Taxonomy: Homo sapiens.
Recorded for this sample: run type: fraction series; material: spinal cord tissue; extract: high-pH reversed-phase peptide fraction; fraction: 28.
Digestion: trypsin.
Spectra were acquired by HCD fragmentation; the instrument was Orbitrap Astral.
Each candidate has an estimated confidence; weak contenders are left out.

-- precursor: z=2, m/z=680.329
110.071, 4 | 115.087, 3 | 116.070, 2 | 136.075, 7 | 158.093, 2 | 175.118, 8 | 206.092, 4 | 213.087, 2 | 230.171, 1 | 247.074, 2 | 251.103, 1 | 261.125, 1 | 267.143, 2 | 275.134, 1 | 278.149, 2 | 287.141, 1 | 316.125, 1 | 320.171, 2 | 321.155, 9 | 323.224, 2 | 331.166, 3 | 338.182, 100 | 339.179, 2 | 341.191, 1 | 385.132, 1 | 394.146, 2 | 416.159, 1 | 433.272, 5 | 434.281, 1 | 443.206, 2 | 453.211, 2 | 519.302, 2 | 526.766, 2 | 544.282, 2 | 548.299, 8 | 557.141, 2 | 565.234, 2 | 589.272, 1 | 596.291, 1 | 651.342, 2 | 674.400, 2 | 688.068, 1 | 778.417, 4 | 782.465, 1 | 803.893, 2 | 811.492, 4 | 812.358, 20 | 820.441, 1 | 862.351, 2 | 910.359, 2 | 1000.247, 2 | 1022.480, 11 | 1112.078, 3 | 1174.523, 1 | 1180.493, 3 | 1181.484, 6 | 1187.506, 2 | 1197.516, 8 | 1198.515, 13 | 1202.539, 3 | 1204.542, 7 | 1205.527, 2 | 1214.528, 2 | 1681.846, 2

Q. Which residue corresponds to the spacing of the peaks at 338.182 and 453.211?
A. A gap of 115.029 fits aspartate (D), residue mass 115.027.

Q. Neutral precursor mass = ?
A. 1358.643 Da, the result of (m/z minus 1.00728) times 2.

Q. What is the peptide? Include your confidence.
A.
  (+304.21)-QDMVEDYR, 0.99

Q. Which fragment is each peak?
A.
136.075: imm(Y)
158.093: y1-NH3
175.118: y1
247.074: int(DM)
320.171: y2-H2O
321.155: y2-NH3
338.182: y2
433.272: b1
453.211: y3
548.299: b2
651.342: a3
812.358: y6
910.359: y7-NH3
1022.480: b6

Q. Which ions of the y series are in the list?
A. y1, y2, y3 and y6.

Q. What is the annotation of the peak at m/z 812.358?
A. m/z 812.358, ion y6, the last 6 residues (MVEDYR), charge 1+.

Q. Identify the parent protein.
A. Keratin, type II cytoskeletal 1 (KRT1, P04264), residues 260 to 267.